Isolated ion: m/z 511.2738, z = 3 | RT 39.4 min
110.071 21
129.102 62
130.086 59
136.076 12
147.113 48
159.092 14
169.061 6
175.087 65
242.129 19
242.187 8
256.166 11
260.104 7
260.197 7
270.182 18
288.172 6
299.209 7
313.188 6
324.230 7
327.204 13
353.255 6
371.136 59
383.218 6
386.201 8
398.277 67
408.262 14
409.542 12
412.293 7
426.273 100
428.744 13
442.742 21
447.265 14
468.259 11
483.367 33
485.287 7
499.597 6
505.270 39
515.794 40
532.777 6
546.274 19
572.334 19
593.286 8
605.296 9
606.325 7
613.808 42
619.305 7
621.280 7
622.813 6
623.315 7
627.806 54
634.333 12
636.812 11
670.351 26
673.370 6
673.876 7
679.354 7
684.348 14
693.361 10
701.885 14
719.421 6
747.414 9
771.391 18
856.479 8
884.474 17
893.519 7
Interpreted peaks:
* 147.11 = y1
* 260.20 = y2
* 383.22 = y6²⁺
* 893.52 = y7
* 447.27 = y7²⁺
* 515.79 = y8²⁺
* 572.33 = y9²⁺
* 673.37 = y10²⁺
* 701.89 = y11²⁺
* 468.26 = y11³⁺
* 636.81 = b10²⁺
* 693.36 = b11²⁺
* 129.10 = y1-H2O
* 130.09 = y1-NH3
* 242.19 = y2-H2O
* 747.41 = y6-H2O
* 169.06 = b2-H2O
* 371.14 = b3-H2O
* 621.28 = b5-H2O
* 546.27 = b9-H2O²⁺
* 627.81 = b10-H2O²⁺
* 684.35 = b11-H2O²⁺
* 505.27 = parent-H2O³⁺
* 260.10 = int(GW(ox))
* 110.07 = immonium H
* 136.08 = immonium Y
* 159.09 = immonium W
* 673.88 = y10²⁺ M+1
Suggested sequence: EGW(ox)LHKRGEYIK
Match probability: 90%
PTMs: oxidation on W3 | Precursor error: +3.4 ppm | Backbone bonds with an ion: 8 of 11 | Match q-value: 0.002 | Neutral mass: 1530.800 Da

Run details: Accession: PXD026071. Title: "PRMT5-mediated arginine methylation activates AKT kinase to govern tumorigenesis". In terms of species, the sample is from Homo sapiens. Recorded for this sample: strain: HEK293T; material: cells; genotype: HA-AKT1 overexpression; time: 48 h post transfection; extract: HA immunoprecipitation, AKT1 gel band. Protein digestion was performed with trypsin. Data were collected with HCD fragmentation on Orbitrap Fusion Lumos.